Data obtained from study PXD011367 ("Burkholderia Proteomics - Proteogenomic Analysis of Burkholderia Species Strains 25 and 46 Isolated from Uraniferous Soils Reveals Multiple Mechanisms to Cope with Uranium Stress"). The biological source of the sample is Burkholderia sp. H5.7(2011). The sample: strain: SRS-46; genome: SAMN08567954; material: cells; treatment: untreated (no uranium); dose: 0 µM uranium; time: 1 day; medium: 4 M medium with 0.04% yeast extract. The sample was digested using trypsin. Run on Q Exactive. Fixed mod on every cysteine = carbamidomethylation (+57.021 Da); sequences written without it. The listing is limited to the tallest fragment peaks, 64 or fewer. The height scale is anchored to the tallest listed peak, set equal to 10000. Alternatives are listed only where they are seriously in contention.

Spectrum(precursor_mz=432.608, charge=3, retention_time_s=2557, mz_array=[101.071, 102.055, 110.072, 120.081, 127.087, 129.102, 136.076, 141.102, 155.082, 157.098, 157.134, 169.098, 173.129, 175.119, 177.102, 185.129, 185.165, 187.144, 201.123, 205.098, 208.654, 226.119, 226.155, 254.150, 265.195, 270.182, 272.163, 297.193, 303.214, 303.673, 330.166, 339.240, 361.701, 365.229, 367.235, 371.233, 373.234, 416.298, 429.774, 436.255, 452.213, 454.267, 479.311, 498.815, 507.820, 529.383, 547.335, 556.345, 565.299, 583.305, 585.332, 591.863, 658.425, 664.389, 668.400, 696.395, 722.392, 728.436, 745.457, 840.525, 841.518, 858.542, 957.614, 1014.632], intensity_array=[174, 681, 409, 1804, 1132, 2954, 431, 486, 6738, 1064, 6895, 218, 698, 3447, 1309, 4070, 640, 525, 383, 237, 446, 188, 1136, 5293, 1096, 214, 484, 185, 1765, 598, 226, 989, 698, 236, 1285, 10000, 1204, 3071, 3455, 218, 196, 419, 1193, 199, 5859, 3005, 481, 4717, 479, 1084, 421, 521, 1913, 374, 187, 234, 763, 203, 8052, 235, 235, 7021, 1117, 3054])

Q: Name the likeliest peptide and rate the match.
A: IAPGVLSELLKR
Conf.: very strong, 99%

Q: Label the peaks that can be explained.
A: 102.055 is immonium E; 127.087 is internal PG-CO; 129.102 is internal GV-CO; 141.102 is internal AP-CO; 155.082 is internal PG; 157.098 is internal GV; 157.134 is a(2)+; 169.098 is internal AP; 173.129 is internal LS-CO; 175.119 is y(1)+; 185.129 is b(2)+; 201.123 is internal LS; 208.654 is y(3)++; 226.119 is internal APG; 254.150 is internal PGV; 265.195 is y(4)++; 270.182 is internal GVL; 303.214 is y(2)+; 330.166 is internal LSE; 367.235 is internal PGVL; 371.233 is y(10)+++; 373.234 is y(6)++; 416.298 is y(3)+; 429.774 is y(7)++; 454.267 is internal PGVLS; 479.311 is y(8)++; 498.815 is y(9)-H2O++; 507.820 is y(9)++; 529.383 is y(4)+; 547.335 is y(10)-H2O++; 556.345 is y(10)++; 591.863 is y(11)++; 658.425 is y(5)+; 728.436 is y(6)-NH3+; 745.457 is y(6)+; 840.525 is y(7)-H2O+; 841.518 is y(7)-NH3+; 858.542 is y(7)+; 957.614 is y(8)+; 1014.632 is y(9)+